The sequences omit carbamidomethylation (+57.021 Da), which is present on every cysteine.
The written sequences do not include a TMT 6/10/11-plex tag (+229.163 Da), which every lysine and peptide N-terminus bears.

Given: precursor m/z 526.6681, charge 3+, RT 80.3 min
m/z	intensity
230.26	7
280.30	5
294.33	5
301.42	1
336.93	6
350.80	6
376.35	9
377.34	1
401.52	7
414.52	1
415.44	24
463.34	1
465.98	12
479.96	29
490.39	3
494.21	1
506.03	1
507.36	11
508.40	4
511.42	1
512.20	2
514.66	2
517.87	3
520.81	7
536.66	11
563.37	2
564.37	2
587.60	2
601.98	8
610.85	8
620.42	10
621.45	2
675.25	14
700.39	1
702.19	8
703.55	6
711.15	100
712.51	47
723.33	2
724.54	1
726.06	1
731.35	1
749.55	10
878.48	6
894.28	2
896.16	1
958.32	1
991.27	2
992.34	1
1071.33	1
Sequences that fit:
1. KLEELMK (confidence 90%)
2. KIEELMK (confidence 10%)
The sequence fits with Ile and with Leu.
Cleavages seen: 6 of 6
Neutral mass: 1576.982 Da
Order not fixed by the main ion series: none
What each peak is (best match):
  376.35 y1 +K
  507.36 y2 +M
  620.42 y3 +L
  749.55 y4 +E
  878.48 y5 +E
  587.60 b1 +K
  294.33 b1^2
  350.80 b2^2 +L
  415.44 b3^2 +E
  479.96 b4^2 +E
  536.66 b5^2 +L
  601.98 b6^2 +M
  490.39 y2-NH3
  520.81 precursor-H2O^3
  377.34 y1 isotope
  508.40 y2 isotope
  621.45 y3 isotope

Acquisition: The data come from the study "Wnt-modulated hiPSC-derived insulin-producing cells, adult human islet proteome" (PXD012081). Sample organism: Homo sapiens. Sample details: run type: fraction series; material: hiPSC-derived pancreatic endocrine cells and adult pancreatic islets (mixed in TMT pool); extract: basic pH reversed-phase peptide fraction. Digest: trypsin. Recorded with CID fragmentation (instrument: Orbitrap Fusion). Fragments were measured at unit resolution, so match them within 0.5 m/z.